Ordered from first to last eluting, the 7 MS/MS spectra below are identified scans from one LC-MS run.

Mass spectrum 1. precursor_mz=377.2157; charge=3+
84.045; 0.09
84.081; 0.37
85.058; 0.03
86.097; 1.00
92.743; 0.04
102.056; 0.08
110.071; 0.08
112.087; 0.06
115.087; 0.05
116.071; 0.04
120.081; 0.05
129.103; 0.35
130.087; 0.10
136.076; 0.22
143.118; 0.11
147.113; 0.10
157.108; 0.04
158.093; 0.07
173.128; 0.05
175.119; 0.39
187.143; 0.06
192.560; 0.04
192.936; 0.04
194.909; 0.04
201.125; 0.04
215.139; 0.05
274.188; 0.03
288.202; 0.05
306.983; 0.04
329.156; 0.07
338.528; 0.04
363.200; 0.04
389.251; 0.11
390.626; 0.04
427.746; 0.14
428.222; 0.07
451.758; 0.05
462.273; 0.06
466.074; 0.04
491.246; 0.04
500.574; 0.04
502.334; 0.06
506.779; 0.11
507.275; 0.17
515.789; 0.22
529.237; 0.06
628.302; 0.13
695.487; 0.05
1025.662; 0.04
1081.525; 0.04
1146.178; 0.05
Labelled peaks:
- imm. E-H2O, 84.045
- imm. L/I, 86.097
- imm. E, 102.056
- imm. R-NH3, 112.087
- y1-H2O+, 157.108
- y1-NH3+, 158.093
- y1+, 175.119
- internal IT-CO, 187.143
- internal IT, 215.139
- y2+, 288.202
- y3+, 389.251
- y7++, 451.758
- y4+, 502.334
- y8-H2O++, 506.779
- y8-NH3++, 507.275
- y8++, 515.789
- internal QRED, 529.237
- b5+, 628.302
Putative peptide: VQREDITIR
Match probability: 99%
Lower-ranked matches: none close
PTMs: none
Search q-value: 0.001
Protein: Probable 4-coumarate--CoA ligase 1 (LOC103505627, A0A3Q0IPY3)
Species: Diaphorina citri
Stretches of unproven order: R3-D5

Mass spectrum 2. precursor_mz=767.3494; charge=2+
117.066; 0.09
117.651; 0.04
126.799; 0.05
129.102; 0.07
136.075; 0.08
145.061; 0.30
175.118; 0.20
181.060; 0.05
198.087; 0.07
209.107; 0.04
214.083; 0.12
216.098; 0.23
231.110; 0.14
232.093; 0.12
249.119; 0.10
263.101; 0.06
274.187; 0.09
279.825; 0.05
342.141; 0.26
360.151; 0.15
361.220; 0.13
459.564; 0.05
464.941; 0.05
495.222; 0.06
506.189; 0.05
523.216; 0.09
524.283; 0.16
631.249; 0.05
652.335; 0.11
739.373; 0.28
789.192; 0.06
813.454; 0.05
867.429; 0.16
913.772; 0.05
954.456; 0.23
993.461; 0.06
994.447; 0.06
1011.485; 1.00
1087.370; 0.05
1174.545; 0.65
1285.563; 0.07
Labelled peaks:
- a2+, 117.066
- imm. Y, 136.075
- b2+, 145.061
- y1+, 175.118
- internal SQ-H2O, 198.087
- b3-H2O+, 214.083
- internal SQ, 216.098
- b3+, 232.093
- y2+, 274.187
- b4-H2O+, 342.141
- b4+, 360.151
- y3+, 361.220
- a5+, 495.222
- b5-NH3+, 506.189
- b5+, 523.216
- y4+, 524.283
- y5+, 652.335
- y6+, 739.373
- y7+, 867.429
- y8+, 954.456
- y9+, 1011.485
- y10+, 1174.545
Putative peptide: SGSQYGSQSQYSVR
Match probability: 99%
Lower-ranked matches: none close
PTMs: none
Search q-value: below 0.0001
Stretches of unproven order: S1-G2

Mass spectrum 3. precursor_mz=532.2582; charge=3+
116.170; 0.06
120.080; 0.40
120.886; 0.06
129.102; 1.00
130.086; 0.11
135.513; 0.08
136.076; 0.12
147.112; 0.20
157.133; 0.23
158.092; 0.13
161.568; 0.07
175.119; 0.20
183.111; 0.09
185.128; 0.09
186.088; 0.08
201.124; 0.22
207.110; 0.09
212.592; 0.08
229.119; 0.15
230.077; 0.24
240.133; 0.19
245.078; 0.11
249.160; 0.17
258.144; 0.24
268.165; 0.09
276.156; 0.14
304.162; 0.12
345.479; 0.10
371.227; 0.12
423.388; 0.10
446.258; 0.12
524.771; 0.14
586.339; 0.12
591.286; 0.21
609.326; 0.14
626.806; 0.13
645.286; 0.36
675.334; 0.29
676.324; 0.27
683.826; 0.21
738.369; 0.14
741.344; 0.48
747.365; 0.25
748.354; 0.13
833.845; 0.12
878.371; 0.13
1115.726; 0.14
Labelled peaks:
- y1-H2O+, 129.102
- y1-NH3+, 130.086
- imm. Y, 136.076
- y1+, 147.112
- a2+, 201.124
- b2+, 229.119
- y2-H2O+, 258.144
- y2+, 276.156
- y3-H2O+, 371.227
- y4+, 446.258
- y9-H2O++, 524.771
- y10++, 591.286
- y5+, 609.326
- y11++, 626.806
- y12++, 683.826
- y6+, 738.369
- y13++, 741.344
Putative peptide: IDNADEAKEYGIEK
Match probability: 99%
Lower-ranked matches: none close
PTMs: none
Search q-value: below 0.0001
Protein: Uncharacterized protein LOC103525042 (LOC103525042, A0A1S4ET08)
Species: Diaphorina citri
Stretches of unproven order: D5-K8, G11-I12

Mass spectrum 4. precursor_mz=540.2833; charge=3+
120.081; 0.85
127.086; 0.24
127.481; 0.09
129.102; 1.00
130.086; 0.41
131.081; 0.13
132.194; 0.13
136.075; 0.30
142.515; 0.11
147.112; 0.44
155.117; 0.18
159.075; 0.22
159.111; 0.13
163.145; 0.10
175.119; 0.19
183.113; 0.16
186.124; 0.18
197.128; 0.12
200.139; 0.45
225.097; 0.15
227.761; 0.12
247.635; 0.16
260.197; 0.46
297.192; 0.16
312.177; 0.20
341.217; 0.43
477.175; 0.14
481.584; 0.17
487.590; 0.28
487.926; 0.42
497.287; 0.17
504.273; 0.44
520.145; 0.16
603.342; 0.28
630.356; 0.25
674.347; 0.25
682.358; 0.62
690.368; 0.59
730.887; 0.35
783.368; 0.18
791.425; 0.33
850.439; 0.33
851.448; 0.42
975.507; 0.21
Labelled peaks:
- imm. F, 120.081
- y1-H2O+, 129.102
- y1-NH3+, 130.086
- a2+, 131.081
- y1+, 147.112
- b2+, 159.075
- internal AK, 200.139
- y2+, 260.197
- internal PAK, 297.192
- y13+++, 487.590
- y13+++ iso1, 487.926
- y4+, 504.273
- y5+, 603.342
- y12++, 682.358
- y6+, 690.368
- y13++, 730.887
- y7+, 791.425
Putative peptide: TGPPAKEFTSVDEIK
Match probability: 99%
Lower-ranked matches: none close
PTMs: none
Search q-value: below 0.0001
Protein: protein disulfide-isomerase (LOC103513227, A0A3Q0J1D0)
Species: Diaphorina citri
Stretches of unproven order: T1-G2, P4-F8, D12-E13

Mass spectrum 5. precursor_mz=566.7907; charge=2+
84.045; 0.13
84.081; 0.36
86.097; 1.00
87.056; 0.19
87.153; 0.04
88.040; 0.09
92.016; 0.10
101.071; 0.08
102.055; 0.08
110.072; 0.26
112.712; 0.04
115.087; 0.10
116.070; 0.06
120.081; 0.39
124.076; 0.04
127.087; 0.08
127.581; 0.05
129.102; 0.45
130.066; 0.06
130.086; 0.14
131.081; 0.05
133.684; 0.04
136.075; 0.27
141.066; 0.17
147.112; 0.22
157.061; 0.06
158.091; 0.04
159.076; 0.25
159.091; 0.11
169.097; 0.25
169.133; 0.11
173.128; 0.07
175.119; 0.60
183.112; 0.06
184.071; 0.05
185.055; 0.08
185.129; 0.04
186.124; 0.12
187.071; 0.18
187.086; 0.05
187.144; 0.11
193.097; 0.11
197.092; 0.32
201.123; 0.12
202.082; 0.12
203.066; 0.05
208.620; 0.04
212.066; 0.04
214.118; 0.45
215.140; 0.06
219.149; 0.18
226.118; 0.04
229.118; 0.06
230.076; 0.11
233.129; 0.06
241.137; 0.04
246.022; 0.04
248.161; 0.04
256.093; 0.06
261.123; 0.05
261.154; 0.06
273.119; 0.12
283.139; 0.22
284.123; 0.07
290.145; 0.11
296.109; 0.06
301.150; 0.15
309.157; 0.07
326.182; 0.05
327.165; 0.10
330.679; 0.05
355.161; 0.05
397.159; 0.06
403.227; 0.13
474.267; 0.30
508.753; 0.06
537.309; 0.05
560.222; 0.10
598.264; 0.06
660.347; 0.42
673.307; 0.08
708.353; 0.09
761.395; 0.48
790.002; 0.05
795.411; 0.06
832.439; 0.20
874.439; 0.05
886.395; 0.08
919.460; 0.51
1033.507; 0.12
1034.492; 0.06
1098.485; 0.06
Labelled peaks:
- imm. L/I, 86.097
- imm. N, 87.056
- imm. D, 88.040
- internal SA-CO, 131.081
- internal SA-H2O, 141.066
- y1-NH3+, 158.091
- internal SA, 159.076
- imm. W, 159.091
- y1+, 175.119
- internal NS-H2O, 184.071
- internal AL, 185.129
- a2+, 186.124
- b2-NH3+, 197.092
- internal LD-CO, 201.123
- internal NS, 202.082
- b2+, 214.118
- internal LD, 229.118
- y2-NH3+, 273.119
- b3-H2O+, 283.139
- b3-NH3+, 284.123
- y2+, 290.145
- b3+, 301.150
- y5++, 330.679
- b4-NH3+, 355.161
- y3+, 403.227
- y4+, 474.267
- y5+, 660.347
- y6+, 761.395
- y7+, 832.439
- y8+, 919.460
- y9+, 1033.507
Putative peptide: VNSATWALDR
Match probability: 99%
Lower-ranked matches: none close
PTMs: none
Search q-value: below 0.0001
Protein: Delta-1-pyrroline-5-carboxylate synthase (LOC103511889, A0A3Q0J2Y8)
Species: Diaphorina citri
Stretches of unproven order: none

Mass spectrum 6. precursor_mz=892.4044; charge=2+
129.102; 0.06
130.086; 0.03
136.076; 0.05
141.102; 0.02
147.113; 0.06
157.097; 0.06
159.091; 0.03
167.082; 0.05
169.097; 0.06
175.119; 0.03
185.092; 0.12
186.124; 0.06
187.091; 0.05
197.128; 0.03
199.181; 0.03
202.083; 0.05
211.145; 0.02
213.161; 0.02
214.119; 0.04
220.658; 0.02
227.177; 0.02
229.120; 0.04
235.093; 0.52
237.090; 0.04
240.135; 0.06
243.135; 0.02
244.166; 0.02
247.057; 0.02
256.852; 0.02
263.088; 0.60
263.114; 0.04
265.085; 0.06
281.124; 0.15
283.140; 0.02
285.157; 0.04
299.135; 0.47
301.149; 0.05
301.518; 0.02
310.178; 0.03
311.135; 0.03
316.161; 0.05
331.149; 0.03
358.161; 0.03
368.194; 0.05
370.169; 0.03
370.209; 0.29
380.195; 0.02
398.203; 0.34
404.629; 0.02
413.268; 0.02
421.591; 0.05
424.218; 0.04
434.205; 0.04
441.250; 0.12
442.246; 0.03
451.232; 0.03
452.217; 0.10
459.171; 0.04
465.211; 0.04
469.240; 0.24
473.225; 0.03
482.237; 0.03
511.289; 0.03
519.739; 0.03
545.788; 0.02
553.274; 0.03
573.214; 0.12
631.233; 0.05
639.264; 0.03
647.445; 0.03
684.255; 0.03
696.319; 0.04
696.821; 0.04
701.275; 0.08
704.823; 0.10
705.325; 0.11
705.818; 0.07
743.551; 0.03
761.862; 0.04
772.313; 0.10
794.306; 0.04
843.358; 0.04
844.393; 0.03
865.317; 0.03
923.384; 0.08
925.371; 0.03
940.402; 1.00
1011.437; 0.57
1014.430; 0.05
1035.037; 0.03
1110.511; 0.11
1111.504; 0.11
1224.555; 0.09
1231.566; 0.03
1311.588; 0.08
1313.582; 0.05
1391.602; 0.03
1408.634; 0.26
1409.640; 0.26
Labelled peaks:
- y1-H2O+, 129.102
- y1-NH3+, 130.086
- imm. Y, 136.076
- internal AP-CO, 141.102
- y1+, 147.113
- internal PS-CO, 157.097
- internal PS-H2O, 167.082
- internal AP, 169.097
- internal PS, 185.092
- internal NV-CO, 186.124
- internal LL-CO, 199.181
- internal SN, 202.083
- internal LP, 211.145
- internal NV, 214.119
- internal LL, 227.177
- a2+, 235.093
- internal APA, 240.135
- b2+, 263.088
- internal PSN-H2O, 281.124
- internal SNV-H2O, 283.140
- internal NVA, 285.157
- internal PSN, 299.135
- internal SNV, 301.149
- y2+, 310.178
- b3-H2O+, 358.161
- internal PAAQ, 368.194
- internal PSNV, 398.203
- y3+, 459.171
- internal PSNVA, 469.240
- b4+, 473.225
- internal PAAQN, 482.237
- y4+, 573.214
- internal PAAQNC(mmts), 631.233
- y5-NH3+, 684.255
- y13-NH3++, 696.319
- y13-NH3++ iso1, 696.821
- y5+, 701.275
- y13++, 704.823
- y13++ iso1, 705.325
- y6+, 772.313
- y7+, 843.358
- b8+, 844.393
- y8-NH3+, 923.384
- y8+, 940.402
- y9+, 1011.437
- y10+, 1110.511
- y11+, 1224.555
- y12+, 1311.588
- y13-NH3+, 1391.602
- y13+, 1408.634
- y13+ iso1, 1409.640
Putative peptide: C(mmts)LLPSNVAPAAQNC(mmts)YK
Match probability: 99%
Lower-ranked matches: none close
PTMs: methylthio (MMTS) blocking on C1 and methylthio (MMTS) blocking on C14
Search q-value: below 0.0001
Protein: Triosephosphate isomerase (LOC103511512, A0A1S4EEH3)
Species: Diaphorina citri
Stretches of unproven order: C1-L2

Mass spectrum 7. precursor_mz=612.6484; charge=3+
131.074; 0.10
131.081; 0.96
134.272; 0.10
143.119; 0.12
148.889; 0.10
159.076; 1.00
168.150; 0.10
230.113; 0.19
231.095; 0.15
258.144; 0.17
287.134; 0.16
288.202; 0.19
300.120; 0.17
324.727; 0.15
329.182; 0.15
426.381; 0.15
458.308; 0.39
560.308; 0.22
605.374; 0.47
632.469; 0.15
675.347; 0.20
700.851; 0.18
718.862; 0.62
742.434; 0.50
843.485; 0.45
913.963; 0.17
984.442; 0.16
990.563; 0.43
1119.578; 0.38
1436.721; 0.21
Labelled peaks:
- a2+, 131.081
- b2+, 159.076
- b3+, 230.113
- internal TE, 231.095
- internal GLS, 258.144
- b4+, 287.134
- y2+, 288.202
- internal AGLS, 329.182
- y4+, 458.308
- y9++, 560.308
- y5+, 605.374
- y11++, 675.347
- y12++, 718.862
- y6+, 742.434
- y7+, 843.485
- y8+, 990.563
- y9+, 1119.578
- y12+, 1436.721
Putative peptide: SAAGLSTEEFTHFGIIR
Match probability: 99%
Lower-ranked matches: none close
PTMs: none
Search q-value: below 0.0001
Protein: Cytochrome b-c1 complex subunit 2, mitochondrial (LOC103510564, A0A3Q0J125)
Species: Diaphorina citri
Stretches of unproven order: S1-A2, T7-E8, G14-I15, I16-R17

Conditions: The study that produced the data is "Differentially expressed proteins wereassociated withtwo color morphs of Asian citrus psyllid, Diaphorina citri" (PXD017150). The sample comes from Diaphorina citri. Digestion: trypsin. Analysis was carried out on Q Exactive.